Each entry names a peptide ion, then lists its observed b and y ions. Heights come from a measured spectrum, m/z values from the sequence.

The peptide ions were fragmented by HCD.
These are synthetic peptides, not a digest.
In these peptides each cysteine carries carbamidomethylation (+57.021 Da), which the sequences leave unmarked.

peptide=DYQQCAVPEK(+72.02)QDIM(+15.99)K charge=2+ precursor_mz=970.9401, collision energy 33
[
- 1076.5293	100 <y8>
- 279.0975	18 <b2>
- 407.1561	16 <b3>
- 1246.6348	13 <y10>
- 294.1482	13 <y2>
- 1175.5977	12 <y9>
- 407.2323	11 <y3>
- 147.1128	10 <y1>
- 522.2592	10 <y4>
- 850.4339	9 <y6>
]

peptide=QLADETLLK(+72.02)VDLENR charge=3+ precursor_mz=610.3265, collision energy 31
[
- 646.3155	100 <y5>
- 745.3839	91 <y6>
- 531.2885	66 <y4>
- 945.5000	40 <y7>
- 289.1619	25 <y2>
- 175.1190	25 <y1>
- 418.2045	18 <y3>
- 884.4724	18 <b8>
- 771.3883	13 <b7>
- 1058.5841	11 <y8>
- 242.1499	10 <b2>
- 473.2536	6 <y7(2+)>
- 557.2566	6 <b5>
- 658.3043	5 <b6>
- 542.7979	3 <b9(2+)>
- 313.1870	3 <b3>
- 1171.6681	2 <y9>
- 529.7957	1 <y8(2+)>
- 266.1479	1 <y4(2+)>
- 770.9089	1 <b13(2+)>
- 1084.5885	1 <b9>
- 1298.6838	1 <b11>
- 1272.7158	1 <y10>
]

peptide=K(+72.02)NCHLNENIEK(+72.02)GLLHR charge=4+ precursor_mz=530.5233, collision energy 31
[
- 595.3674	100 <y5>
- 175.1190	48 <y1>
- 425.2619	47 <y3>
- 795.4835	32 <y6>
- 538.3460	31 <y4>
- 398.2454	30 <y6(2+)>
- 312.1779	30 <y2>
- 315.1663	29 <b2>
- 924.5261	28 <y7>
- 298.1874	9 <y5(2+)>
- 697.8730	6 <y11(2+)>
- 1151.6531	5 <y9>
- 269.6766	4 <y4(2+)>
- 822.9445	4 <y13(2+)>
- 548.9654	4 <y13(3+)>
- 839.3829	3 <b6>
- 462.7667	2 <y7(2+)>
- 1324.5950	2 <b10>
- 640.8515	2 <y10(2+)>
- 762.8592	2 <b11(2+)>
- 1394.7386	1 <y11>
- 156.5926	1 <y2(2+)>
- 1037.6102	1 <y8>
]

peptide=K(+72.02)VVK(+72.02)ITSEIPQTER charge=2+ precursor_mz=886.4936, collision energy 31
[
- 300.1918	100 <b2>
- 1060.5270	91 <y9>
- 630.3206	88 <y5>
- 399.2602	63 <b3>
- 1173.6110	50 <y10>
- 599.3763	35 <b4>
- 1373.7271	33 <y11>
- 959.4792	23 <y8>
- 743.4046	23 <y6>
- 1472.7955	21 <y12>
- 175.1190	16 <y1>
- 872.4472	13 <y7>
- 712.4603	11 <b5>
- 405.2092	4 <y3>
- 304.1616	4 <y2>
- 533.2678	3 <y4>
- 1029.5826	2 <b8>
- 687.3672	2 <y11(2+)>
- 736.9014	1 <y12(2+)>
- 813.5081	1 <b6>
- 480.2433	1 <y8(2+)>
]

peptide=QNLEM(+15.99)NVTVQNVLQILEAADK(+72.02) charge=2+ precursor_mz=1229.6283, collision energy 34
[
- 476.2351	100 <y4>
- 605.2777	71 <y5>
- 718.3618	46 <y6>
- 405.1980	34 <y3>
- 243.1088	9 <b2>
- 356.1928	6 <b3>
- 485.2354	6 <b4>
]

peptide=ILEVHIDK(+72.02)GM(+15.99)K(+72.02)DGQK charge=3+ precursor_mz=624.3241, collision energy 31
[
- 879.4406	100 <y14(2+)>
- 822.8985	60 <y13(2+)>
- 227.1754	59 <b2>
- 147.1128	47 <y1>
- 332.1928	43 <y3>
- 708.8430	43 <y11(2+)>
- 647.3359	40 <y5>
- 447.2198	27 <y4>
- 851.3928	27 <y7>
- 758.3772	25 <y12(2+)>
- 1166.5358	25 <y9>
- 1279.6199	17 <y10>
- 592.3453	14 <b5>
- 526.2581	13 <y8(2+)>
- 426.2000	12 <y7(2+)>
- 353.2183	9 <b6(2+)>
- 820.4564	8 <b7>
- 1077.5939	8 <b9>
- 356.2180	7 <b3>
- 1051.5088	6 <y8>
- 275.1714	5 <y2>
- 794.3713	3 <y6>
- 583.7715	3 <y9(2+)>
- 397.6893	3 <y6(2+)>
- 1416.6787	1 <y11>
- 640.3135	1 <y10(2+)>
- 296.6763	1 <b5(2+)>
- 705.4294	1 <b6>
]

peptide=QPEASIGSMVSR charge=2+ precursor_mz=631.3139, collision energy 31
[
- 636.3134	100 <y6>
- 175.1190	68 <y1>
- 683.3359	68 <b7>
- 907.4666	50 <y9>
- 749.3975	36 <y7>
- 836.4294	28 <y8>
- 262.1510	25 <y2>
- 226.1186	15 <b2>
- 1036.5092	15 <y10>
- 579.2919	14 <y5>
- 901.4084	10 <b9>
- 626.3144	7 <b6>
- 361.2194	5 <y3>
- 355.1612	4 <b3>
- 567.2846	4 <y11(2+)>
- 492.2599	2 <y4>
- 518.7582	2 <y10(2+)>
- 426.1983	1 <b4>
- 1133.5619	1 <y11>
]

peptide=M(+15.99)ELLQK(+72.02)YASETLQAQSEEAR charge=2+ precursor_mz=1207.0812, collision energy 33
[
- 390.1693	100 <b3>
- 1582.7344	96 <y14>
- 175.1190	96 <y1>
- 1348.6339	88 <y12>
- 277.0853	80 <b2>
- 503.2534	72 <b4>
- 1132.5593	70 <y10>
- 1782.8505	54 <y15>
- 790.3690	46 <y7>
- 1152.5605	46 <b9>
- 504.2412	46 <y4>
- 1419.6710	45 <y13>
- 1133.5635	43 <y19(2+)>
- 1031.5116	39 <y9>
- 246.1561	32 <y2>
]

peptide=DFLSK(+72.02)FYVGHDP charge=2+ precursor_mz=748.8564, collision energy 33
[
- 263.1026	100 <b2>
- 425.1779	54 <y4>
- 524.2463	34 <y5>
- 834.3781	31 <y7>
- 1121.5262	30 <y9>
- 687.3097	25 <y6>
- 376.1867	23 <b3>
- 368.1565	21 <y3>
- 810.4033	16 <b6>
- 231.0975	15 <y2>
- 1034.4941	11 <y8>
- 116.0706	9 <y1>
- 463.2187	8 <b4>
- 663.3348	7 <b5>
- 1234.6102	5 <y10>
]

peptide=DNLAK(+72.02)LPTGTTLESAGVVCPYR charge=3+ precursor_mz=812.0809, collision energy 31
[
- 230.0771	100 <b2>
- 343.1612	99 <b3>
- 175.1190	93 <y1>
- 614.3144	80 <b5>
- 414.1983	77 <b4>
- 850.4240	61 <y7>
- 435.2350	60 <y3>
- 727.3985	45 <b6>
- 504.7502	12 <y9(2+)>
- 338.1823	8 <y2>
- 1008.4931	8 <y9>
- 694.3341	6 <y5>
- 982.5204	4 <b9>
- 1011.0222	4 <y18(2+)>
- 1160.1042	4 <y21(2+)>
- 491.7638	3 <b9(2+)>
- 910.9642	3 <y17(2+)>
- 412.7292	3 <b7(2+)>
- 1000.5039	2 <b19(2+)>
- 824.4512	2 <b7>
- 925.4989	2 <b8>
- 595.2657	1 <y4>
- 218.1212	1 <y3(2+)>
- 1351.6675	1 <y12>
- 1083.5681	1 <b10>
]